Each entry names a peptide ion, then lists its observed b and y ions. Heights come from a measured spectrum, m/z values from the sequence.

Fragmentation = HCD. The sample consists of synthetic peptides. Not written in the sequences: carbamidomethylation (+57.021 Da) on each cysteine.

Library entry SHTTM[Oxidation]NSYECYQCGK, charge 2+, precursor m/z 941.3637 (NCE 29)
204.134	18	y2
225.098	100	b2
326.146	27	b3
364.165	48	y3
492.223	17	y4
655.287	7	y5
775.304	6	b7
815.317	25	y6
944.360	15	y7
1067.410	9	b9
1107.423	6	y8
1194.455	17	y9
1227.441	7	b10
1308.498	6	y10
1455.534	7	y11
1556.581	8	y12
1657.629	8	y13

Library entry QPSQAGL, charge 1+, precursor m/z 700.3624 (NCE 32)
189.123	11	y2
226.119	11	b2
260.160	7	y3
313.151	100	b3
388.219	8	y4
441.209	7	b4
475.251	4	y5
512.246	13	b5
569.268	22	b6
572.304	17	y6

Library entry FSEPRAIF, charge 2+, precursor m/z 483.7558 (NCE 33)
166.086	13	y1
235.108	11	b2
344.674	2	b6 2+
506.309	1	y4
603.361	100	y5
617.304	2	b5
688.341	9	b6
732.404	26	y6
801.425	13	b7
819.436	62	y7

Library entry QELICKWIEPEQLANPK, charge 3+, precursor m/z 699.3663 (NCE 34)
147.113	38	y1
244.166	53	y2
258.108	28	b2
358.208	25	y3
371.193	20	b3
429.246	15	y4
448.745	38	y8 2+
484.277	8	b4
542.330	24	y5
670.388	23	y6
772.402	4	b6
799.431	20	y7
896.484	100	y8
958.482	4	b7
975.493	8	b16 2+
1025.526	30	y9
1138.610	18	y10
1324.690	12	y11

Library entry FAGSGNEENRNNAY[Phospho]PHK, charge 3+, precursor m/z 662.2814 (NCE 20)
191.116	17	y3 2+
219.113	29	b2
276.134	4	b3
363.166	3	b4
381.224	2	y3
597.264	3	y9 2+
645.777	2	b12 2+
661.786	20	y10 2+
681.295	2	b13 2+
726.307	3	y11 2+
783.328	4	y12 2+
802.810	2	b14 2+
811.839	15	y13 2+
855.355	9	y14 2+
883.866	100	y15 2+
919.384	15	y16 2+
919.866	14	b16 2+

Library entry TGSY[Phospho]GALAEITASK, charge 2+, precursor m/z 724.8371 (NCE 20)
147.113	8	y1
159.076	2	b2
234.145	23	y2
246.108	10	b3
305.182	17	y3
406.230	54	y4
489.138	23	b4
519.314	33	y5
546.160	10	b5
602.286	2	y11 2+
617.197	16	b6
645.802	100	y12 2+
648.356	45	y6
674.313	21	y13 2+
719.393	85	y7
730.281	39	b7
801.318	20	b8
832.477	50	y8
903.515	12	y9
930.360	24	b9
960.536	42	y10
1043.444	32	b10
1144.492	10	b11
1203.566	14	y11
1215.529	7	b12
1290.598	3	y12
1302.561	3	b13

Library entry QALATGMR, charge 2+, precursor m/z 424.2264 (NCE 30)
175.119	33	y1
200.103	12	b2
306.159	2	y2
313.187	6	b3
363.181	32	y3
464.229	74	y4
535.266	100	y5
648.350	90	y6
719.387	15	y7

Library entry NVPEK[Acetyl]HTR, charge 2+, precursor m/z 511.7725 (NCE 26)
214.119	13	b2
405.217	100	y6 2+
413.226	1	y3
454.751	3	y7 2+
583.331	2	y4
712.374	2	y5
809.426	67	y6

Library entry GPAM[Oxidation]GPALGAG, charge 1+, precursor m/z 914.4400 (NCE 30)
147.076	3	y2
155.081	10	b2
226.119	36	b3
317.182	18	y4
373.154	81	b4
430.175	31	b5
485.272	100	y6
527.228	5	b6
542.293	65	y7
598.265	58	b7
689.329	21	y8
711.349	94	b8
760.366	4	y9
768.371	17	b9
839.408	31	b10
857.419	6	y10

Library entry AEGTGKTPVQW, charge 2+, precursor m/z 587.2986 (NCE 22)
201.087	76	b2
205.097	90	y1
258.108	13	b3
333.156	52	y2
359.156	20	b4
371.690	2	b8 2+
416.178	3	b5
421.224	4	b9 2+
458.748	1	y8 2+
485.254	68	b10 2+
487.259	11	y9 2+
529.277	18	y4
544.273	9	b6
551.780	5	y10 2+
630.325	10	y5
645.320	21	b7
742.373	1	b8
758.420	5	y6
815.441	39	y7
841.441	77	b9
916.489	12	y8
969.500	100	b10
973.510	91	y9

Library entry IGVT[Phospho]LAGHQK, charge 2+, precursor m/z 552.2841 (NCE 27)
147.113	20	y1
171.113	20	b2
270.181	15	b3
275.171	22	y2
412.230	10	y3
417.697	6	y7 2+
451.195	9	b4
467.231	15	y8 2+
469.252	50	y4
479.231	6	b9 2+
495.742	71	y9 2+
540.289	100	y5
564.279	8	b5
653.373	51	y6
829.397	12	b8
834.387	18	y7
957.455	10	b9
990.477	22	y9

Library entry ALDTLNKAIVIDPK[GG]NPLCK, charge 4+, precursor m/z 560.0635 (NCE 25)
147.113	8	y1
185.128	26	b2
300.155	4	b3
307.143	8	y2
414.235	4	b8 2+
470.777	5	b9 2+
485.761	100	y7 2+
517.280	18	y4
543.274	26	y8 2+
599.816	16	y9 2+
631.323	18	y5
646.700	6	y16 3+
649.350	17	y10 2+
685.042	58	y17 3+
705.892	5	y11 2+
722.737	5	y18 3+
756.425	16	b7
827.462	20	b8
940.546	14	b9
970.514	20	y7
1083.601	12	y18 2+
1085.541	10	y8